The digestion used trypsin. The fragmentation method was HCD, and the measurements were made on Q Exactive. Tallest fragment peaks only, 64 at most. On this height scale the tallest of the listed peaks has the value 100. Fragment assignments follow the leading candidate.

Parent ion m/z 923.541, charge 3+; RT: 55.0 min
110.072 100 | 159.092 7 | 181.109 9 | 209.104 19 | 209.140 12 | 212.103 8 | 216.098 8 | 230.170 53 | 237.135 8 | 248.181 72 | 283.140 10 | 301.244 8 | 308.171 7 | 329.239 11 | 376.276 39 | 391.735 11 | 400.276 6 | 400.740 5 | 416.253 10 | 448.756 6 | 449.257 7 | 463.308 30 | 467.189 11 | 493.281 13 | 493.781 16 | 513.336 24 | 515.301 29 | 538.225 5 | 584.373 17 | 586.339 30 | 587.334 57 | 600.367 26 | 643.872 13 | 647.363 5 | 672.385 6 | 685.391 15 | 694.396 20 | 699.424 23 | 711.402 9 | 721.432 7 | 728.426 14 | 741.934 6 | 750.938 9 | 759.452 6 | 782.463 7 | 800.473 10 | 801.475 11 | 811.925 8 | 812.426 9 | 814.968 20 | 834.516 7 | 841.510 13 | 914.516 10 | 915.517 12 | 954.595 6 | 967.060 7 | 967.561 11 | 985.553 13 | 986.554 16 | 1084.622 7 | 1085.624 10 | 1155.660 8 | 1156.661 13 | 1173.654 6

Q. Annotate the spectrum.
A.
y1 376.276
y2 463.308
y3 600.367
y4 728.426
y5 841.510
y6 954.595
y10(2+) 741.934
b3(2+) 416.253
b6 1173.654
b6(2+) 587.334
b7(2+) 643.872
b8(2+) 694.396
b9(2+) 750.938
b10(2+) 814.968
y4-17 711.402
b8-18(2+) 685.391
Imm-H 110.072
Imm-W 159.092
whole tag 230.170

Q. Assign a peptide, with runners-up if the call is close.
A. [TMT6plex]-EK[TMT6plex]DNIDITLQWLIQHSK[TMT6plex], secure

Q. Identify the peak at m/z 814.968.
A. m/z 814.968 is labelled b10(2+), which refers to the first 10 residues (EKDNIDITLQ), charge 2+.

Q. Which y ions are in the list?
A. y1, y2, y3, y4, y5, y6 and y10.

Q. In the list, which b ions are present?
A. b3, b6, b7, b8, b9 and b10.

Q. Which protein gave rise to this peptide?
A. ADP-ribosylation factor-like protein 8A (ARL8A, Q96BM9), residues 166 to 182 (other genes whose proteins hold it: 1).